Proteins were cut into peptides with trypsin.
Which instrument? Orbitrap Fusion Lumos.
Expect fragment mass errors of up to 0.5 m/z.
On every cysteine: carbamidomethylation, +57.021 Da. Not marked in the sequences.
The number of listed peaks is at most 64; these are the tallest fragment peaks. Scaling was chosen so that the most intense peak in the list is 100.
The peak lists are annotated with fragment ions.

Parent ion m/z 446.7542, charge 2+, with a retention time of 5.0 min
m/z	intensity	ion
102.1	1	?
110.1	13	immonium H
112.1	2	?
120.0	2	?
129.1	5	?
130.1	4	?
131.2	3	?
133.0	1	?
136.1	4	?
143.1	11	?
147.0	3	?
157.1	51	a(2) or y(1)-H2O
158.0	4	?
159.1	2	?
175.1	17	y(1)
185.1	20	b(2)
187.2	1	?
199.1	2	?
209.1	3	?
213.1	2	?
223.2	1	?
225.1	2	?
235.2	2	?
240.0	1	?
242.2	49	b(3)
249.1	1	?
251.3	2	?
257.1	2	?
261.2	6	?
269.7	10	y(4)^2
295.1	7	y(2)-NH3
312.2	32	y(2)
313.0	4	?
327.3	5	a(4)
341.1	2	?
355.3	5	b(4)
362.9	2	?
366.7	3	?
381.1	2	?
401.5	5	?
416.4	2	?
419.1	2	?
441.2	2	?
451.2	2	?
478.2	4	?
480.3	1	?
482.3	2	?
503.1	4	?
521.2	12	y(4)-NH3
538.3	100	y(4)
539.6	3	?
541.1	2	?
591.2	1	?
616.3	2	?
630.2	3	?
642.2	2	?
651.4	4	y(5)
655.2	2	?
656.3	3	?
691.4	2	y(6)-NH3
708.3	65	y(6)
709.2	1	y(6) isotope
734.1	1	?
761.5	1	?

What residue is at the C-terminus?
R, that is, arginine.

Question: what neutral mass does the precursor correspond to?
Computed: 891.494 Da. Method: (m/z − 1.00728) × 2.

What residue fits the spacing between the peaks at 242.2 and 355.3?
For a gap of 113.1, the match is leucine or isoleucine (L/I), with residue mass 113.1.

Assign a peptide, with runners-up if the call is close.
AIGIPEHR, near certain, 99%